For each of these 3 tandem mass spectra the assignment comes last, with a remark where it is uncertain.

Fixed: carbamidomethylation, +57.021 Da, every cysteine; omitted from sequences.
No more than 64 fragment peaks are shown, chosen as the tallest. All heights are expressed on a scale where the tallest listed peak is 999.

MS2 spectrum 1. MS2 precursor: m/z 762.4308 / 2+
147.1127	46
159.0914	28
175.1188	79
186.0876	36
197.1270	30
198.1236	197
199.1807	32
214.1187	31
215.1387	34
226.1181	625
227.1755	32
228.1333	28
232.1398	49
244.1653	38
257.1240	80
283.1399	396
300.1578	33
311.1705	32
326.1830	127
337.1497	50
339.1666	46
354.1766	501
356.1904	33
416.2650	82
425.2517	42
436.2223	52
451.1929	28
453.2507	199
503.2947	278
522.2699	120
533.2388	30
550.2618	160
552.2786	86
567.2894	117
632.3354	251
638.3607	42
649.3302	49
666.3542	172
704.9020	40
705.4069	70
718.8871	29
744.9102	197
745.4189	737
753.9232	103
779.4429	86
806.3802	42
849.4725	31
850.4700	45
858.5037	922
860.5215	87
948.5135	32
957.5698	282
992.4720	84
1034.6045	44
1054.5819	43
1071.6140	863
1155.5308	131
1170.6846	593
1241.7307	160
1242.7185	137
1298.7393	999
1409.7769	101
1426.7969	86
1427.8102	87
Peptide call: PQGAVNVILESALGR
Match probability: 99%
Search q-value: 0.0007 | Protein match: enoyl-CoA hydratase (B9G79_09875, A0A1Z3N8R3) | Precursor neutral mass: 1522.847 Da | Stretches of unproven order: A12-L13
Peak labels:
mz,ion
175.1188,y1
186.0876,int QG
198.1236,a2
199.1807,int IL-CO
214.1187,int VN
226.1181,b2
227.1755,int IL
228.1333,int GAV
232.1398,y2
257.1240,int QGA
283.1399,b3
326.1830,a4
337.1497,b4-NH3
354.1766,b4
356.1904,int QGAV
416.2650,y4
425.2517,a5
436.2223,b5-NH3
453.2507,b5
503.2947,y5
550.2618,b6-NH3
567.2894,b6
632.3354,y6
638.3607,a7
649.3302,b7-NH3
666.3542,b7
704.9020,y14-H2O++
745.4189,y7
753.9232,precursor-NH3++
779.4429,b8
858.5037,y8
957.5698,y9
1054.5819,y10-NH3
1071.6140,y10
1170.6846,y11
1241.7307,y12
1298.7393,y13
1409.7769,y14-NH3
1426.7969,y14
1427.8102,y14 13C

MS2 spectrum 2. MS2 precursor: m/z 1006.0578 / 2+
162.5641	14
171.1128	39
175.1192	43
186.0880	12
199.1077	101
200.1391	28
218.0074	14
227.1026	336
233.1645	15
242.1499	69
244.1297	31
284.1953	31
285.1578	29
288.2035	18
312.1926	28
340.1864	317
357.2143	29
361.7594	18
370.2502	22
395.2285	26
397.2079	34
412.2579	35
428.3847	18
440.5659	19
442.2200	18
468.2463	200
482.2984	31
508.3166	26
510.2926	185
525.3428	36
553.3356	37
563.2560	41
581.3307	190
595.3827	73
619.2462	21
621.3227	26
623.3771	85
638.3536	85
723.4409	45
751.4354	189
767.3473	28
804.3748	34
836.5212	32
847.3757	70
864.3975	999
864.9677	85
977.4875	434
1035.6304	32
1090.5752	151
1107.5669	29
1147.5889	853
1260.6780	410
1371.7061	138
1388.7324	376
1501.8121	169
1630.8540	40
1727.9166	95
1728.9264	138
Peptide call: unidentified
Precursor neutral mass: 2010.101 Da

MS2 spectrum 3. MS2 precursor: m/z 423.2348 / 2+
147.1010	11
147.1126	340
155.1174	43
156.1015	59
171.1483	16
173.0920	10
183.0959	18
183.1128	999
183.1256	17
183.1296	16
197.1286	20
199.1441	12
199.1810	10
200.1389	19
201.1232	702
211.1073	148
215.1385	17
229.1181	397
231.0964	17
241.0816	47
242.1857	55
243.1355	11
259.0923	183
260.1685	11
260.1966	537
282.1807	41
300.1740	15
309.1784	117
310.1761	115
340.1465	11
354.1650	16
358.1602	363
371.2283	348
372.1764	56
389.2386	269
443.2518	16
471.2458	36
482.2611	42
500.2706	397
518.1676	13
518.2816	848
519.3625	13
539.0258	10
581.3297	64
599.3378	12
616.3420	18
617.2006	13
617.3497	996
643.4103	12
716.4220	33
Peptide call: EVVEELK
Match probability: 99%
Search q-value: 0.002 | Protein match: enoyl-CoA hydratase (B9G79_09875, A0A1Z3N8R3) | Precursor neutral mass: 844.455 Da | Stretches of unproven order: none
Peak labels:
mz,ion
147.1126,y1
171.1483,int VV-CO
199.1441,int VV
201.1232,a2
211.1073,b2-H2O
215.1385,int EL-CO
229.1181,b2
231.0964,int EE-CO
241.0816,int EE-H2O
242.1857,y2-H2O
243.1355,int EL
259.0923,int EE
260.1966,y2
300.1740,y5-H2O++
309.1784,y5++
310.1761,b3-H2O
354.1650,int EEL-H2O
358.1602,int VEE
371.2283,y3-H2O
372.1764,int EEL
389.2386,y3
471.2458,int VEEL
500.2706,y4-H2O
518.2816,y4
599.3378,y5-H2O
617.3497,y5
716.4220,y6

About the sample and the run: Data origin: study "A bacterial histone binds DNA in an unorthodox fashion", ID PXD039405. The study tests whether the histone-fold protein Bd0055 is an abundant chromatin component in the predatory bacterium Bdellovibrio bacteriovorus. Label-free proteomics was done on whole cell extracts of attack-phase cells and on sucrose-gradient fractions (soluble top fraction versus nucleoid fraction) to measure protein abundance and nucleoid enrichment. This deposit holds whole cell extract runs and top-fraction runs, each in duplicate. The peptides result from digestion with trypsin. Ions fragmented via HCD.